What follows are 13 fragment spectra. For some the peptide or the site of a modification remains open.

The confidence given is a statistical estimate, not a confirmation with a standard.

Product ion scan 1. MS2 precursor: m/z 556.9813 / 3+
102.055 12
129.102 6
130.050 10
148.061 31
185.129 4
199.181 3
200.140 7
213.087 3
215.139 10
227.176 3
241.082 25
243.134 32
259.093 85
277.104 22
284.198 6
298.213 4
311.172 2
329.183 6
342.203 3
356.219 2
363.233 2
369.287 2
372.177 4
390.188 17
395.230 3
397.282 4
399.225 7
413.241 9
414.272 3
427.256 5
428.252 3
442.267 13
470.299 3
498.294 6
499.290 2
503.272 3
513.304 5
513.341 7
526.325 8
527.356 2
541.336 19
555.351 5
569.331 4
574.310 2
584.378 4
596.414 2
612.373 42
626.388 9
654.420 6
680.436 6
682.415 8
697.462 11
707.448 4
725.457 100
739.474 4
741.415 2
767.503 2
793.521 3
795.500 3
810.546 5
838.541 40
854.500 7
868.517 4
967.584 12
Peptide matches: unknown

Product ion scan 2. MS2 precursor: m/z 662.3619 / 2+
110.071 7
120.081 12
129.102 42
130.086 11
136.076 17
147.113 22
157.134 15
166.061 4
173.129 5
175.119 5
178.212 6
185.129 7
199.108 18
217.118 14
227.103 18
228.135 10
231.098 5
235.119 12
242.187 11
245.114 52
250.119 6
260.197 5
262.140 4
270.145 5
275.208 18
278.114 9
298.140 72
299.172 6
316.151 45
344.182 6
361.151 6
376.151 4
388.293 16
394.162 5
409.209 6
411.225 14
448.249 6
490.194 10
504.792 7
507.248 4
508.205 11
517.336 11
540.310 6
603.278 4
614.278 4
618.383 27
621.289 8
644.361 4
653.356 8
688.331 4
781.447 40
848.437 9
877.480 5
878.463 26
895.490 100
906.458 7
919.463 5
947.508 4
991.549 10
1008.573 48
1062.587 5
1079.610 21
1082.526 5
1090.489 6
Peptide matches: not identified

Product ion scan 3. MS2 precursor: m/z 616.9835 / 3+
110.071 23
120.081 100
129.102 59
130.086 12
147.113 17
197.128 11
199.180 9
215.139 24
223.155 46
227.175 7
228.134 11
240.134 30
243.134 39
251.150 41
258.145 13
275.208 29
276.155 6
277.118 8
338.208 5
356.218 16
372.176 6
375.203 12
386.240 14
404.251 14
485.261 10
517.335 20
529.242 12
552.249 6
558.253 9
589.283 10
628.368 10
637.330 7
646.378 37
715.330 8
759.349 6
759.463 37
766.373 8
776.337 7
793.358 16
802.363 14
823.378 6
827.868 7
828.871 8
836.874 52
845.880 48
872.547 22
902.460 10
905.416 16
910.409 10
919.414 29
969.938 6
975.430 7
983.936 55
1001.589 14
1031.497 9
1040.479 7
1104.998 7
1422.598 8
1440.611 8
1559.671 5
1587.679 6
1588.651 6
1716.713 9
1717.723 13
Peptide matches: unidentified

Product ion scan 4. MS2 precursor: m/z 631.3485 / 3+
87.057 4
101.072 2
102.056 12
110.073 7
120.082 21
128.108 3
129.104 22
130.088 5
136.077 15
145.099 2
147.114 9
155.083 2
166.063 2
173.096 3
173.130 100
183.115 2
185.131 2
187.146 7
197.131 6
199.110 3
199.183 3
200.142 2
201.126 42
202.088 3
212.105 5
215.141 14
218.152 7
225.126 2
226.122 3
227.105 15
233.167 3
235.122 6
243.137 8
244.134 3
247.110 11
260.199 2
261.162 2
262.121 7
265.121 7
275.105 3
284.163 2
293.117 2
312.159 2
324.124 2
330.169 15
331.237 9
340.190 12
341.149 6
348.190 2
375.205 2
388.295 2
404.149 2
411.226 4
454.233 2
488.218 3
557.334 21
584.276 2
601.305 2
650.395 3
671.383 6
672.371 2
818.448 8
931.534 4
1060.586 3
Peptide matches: unknown

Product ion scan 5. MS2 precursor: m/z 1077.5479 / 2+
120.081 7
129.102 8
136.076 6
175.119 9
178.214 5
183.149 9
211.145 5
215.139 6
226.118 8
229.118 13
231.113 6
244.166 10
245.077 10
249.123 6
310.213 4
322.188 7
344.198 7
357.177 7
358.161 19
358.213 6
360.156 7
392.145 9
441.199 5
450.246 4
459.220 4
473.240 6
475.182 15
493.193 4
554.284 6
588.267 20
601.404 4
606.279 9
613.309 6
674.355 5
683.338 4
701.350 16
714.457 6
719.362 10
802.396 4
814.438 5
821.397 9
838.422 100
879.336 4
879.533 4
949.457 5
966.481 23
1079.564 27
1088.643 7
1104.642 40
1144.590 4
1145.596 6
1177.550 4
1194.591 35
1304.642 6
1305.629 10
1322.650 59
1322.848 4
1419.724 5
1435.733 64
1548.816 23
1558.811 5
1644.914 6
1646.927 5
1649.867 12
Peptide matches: none found

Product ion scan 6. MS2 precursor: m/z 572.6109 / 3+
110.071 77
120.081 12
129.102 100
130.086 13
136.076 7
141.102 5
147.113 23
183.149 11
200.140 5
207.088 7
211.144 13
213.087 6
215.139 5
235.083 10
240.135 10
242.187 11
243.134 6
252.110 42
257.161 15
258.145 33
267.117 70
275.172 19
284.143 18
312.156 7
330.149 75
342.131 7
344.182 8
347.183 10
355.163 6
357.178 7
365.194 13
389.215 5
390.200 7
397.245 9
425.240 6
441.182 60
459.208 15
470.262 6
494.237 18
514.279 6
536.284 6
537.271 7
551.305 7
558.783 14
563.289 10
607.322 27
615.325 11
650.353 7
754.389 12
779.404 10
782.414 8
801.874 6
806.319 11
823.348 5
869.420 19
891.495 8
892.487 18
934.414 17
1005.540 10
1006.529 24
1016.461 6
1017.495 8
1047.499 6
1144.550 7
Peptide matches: none found

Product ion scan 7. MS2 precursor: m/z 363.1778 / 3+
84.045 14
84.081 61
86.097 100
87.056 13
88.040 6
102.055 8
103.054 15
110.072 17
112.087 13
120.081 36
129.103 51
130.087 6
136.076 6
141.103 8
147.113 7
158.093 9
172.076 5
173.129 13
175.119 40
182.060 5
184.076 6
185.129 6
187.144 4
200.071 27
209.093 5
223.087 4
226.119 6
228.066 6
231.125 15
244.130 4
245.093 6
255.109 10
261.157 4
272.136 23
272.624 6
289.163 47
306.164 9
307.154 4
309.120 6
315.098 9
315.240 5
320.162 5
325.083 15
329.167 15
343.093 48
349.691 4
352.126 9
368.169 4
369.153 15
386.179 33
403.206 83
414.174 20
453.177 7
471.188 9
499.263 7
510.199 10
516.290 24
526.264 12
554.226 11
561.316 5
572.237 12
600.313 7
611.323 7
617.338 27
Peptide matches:
1. YLKS(+79.97)LNNR: 0.55
2. Y(+79.97)LKSLNNR: 0.40
Marked peaks (first sequence):
84.081  Imm-K-NH3
86.097  Imm-L/I
87.056  Imm-N
112.087  Imm-R-NH3
136.076  Imm-Y
158.093  y1-NH3
175.119  y1
272.136  y2-NH3
289.163  y2
386.179  y3-NH3
403.206  y3
499.263  y4-NH3
516.290  y4

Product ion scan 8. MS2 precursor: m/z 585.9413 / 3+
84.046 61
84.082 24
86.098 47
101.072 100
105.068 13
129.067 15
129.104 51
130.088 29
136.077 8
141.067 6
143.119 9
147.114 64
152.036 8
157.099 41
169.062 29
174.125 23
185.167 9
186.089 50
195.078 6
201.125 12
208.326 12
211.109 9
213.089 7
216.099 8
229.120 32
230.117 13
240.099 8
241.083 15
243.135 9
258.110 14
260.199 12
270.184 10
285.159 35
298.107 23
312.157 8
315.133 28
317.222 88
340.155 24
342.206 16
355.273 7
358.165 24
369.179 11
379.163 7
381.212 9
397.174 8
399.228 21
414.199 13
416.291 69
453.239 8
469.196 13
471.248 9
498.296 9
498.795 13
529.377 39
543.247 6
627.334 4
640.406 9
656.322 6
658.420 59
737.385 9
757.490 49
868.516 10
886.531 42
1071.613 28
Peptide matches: no confident match

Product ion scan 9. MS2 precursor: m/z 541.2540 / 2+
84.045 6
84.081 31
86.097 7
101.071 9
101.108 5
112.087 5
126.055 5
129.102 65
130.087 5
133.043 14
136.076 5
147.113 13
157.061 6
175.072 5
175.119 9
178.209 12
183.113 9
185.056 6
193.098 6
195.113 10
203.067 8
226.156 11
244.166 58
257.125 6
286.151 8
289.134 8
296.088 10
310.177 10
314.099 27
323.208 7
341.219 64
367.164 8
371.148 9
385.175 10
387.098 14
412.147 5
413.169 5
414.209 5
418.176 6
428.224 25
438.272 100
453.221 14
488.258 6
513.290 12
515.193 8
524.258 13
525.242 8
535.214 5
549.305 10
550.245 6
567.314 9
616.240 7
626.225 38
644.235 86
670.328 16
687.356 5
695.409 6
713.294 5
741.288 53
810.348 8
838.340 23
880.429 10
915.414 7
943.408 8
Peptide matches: no confident match

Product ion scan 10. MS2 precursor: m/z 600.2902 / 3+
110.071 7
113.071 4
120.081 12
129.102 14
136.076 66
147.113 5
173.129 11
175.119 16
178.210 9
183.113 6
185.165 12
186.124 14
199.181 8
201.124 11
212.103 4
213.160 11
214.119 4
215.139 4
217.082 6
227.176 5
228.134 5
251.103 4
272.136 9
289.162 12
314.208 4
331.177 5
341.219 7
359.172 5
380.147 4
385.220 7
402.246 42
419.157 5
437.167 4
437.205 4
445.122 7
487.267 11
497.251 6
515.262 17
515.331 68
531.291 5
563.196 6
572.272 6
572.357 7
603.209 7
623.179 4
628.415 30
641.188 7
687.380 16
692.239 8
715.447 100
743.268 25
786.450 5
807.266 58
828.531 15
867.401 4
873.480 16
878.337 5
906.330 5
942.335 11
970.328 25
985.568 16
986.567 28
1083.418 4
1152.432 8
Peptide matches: not identified

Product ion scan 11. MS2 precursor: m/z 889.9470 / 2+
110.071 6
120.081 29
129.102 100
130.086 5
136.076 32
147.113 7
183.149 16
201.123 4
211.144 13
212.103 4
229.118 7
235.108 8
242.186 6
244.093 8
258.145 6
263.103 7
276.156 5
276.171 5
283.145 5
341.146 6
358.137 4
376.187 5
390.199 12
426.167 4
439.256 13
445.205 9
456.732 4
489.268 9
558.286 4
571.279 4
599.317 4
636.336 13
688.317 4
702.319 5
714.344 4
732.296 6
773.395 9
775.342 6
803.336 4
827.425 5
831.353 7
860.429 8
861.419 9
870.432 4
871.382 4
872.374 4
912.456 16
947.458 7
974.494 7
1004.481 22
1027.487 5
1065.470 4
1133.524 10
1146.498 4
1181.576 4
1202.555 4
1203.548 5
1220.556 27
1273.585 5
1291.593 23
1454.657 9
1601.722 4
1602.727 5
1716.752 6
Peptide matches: no peptide assigned

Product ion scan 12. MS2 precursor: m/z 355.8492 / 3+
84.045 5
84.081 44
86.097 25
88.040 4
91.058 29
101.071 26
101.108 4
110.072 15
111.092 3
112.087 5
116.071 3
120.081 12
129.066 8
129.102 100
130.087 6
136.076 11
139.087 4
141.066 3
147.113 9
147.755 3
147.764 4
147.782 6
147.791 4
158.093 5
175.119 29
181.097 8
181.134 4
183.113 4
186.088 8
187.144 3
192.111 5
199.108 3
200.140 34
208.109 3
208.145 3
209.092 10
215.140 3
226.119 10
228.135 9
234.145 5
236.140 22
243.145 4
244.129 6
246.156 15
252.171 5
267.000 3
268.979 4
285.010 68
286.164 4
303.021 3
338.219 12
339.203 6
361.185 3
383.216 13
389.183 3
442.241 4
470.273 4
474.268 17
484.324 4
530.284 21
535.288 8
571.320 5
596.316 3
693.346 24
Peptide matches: unknown

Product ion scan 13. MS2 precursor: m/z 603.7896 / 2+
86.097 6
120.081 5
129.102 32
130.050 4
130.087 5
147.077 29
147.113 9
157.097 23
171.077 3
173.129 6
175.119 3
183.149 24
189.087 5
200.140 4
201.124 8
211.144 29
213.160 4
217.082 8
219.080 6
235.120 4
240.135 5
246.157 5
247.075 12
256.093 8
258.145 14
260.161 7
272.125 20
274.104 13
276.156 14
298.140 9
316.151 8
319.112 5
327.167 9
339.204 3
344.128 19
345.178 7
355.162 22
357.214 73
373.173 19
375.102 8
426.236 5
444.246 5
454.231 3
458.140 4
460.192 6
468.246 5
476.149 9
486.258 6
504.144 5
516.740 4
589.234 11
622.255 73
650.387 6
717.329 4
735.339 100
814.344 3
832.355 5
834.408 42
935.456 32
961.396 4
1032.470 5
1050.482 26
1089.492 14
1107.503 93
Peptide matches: unidentified

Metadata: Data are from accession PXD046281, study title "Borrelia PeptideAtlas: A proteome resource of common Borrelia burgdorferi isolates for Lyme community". The origin of the sample is Borreliella burgdorferi.